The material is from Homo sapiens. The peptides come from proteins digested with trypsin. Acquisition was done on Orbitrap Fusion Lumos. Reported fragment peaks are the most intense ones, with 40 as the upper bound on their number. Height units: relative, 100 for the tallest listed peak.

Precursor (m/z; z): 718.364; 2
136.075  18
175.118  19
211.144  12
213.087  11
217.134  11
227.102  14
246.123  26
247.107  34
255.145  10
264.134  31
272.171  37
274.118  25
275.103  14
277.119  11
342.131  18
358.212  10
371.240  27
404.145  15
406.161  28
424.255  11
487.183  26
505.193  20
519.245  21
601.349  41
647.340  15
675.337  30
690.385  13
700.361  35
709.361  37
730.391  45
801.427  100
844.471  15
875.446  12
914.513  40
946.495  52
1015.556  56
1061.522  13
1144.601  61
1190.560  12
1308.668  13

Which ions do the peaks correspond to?
Y immonium (136.075), y1 (175.118), y2-NH3 (255.145), a2 (264.134), y2 (272.171), b2-H2O (274.118), b2-NH3 (275.103), y3 (371.240), b3-NH3 (404.145), b4-NH3 (505.193), y5 (601.349), parent-H2O 2+ (709.361), y6 (730.391), y7 (801.427), y8 (914.513), y9 (1015.556), y10 (1144.601)

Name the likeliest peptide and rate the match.
QYETLAEMVVPR, probability 0.99

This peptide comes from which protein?
V-type proton ATPase subunit C 1 (ATP6V1C1, P21283), residues 200 to 211.

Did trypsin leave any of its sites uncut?
No missed cleavages.

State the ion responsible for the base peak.
Identity of m/z 801.427: y7 - the last 7 residues (AEMVVPR), charge 1+.

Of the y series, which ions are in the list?
y1, y2, y3, y5, y6, y7, y8, y9 and y10.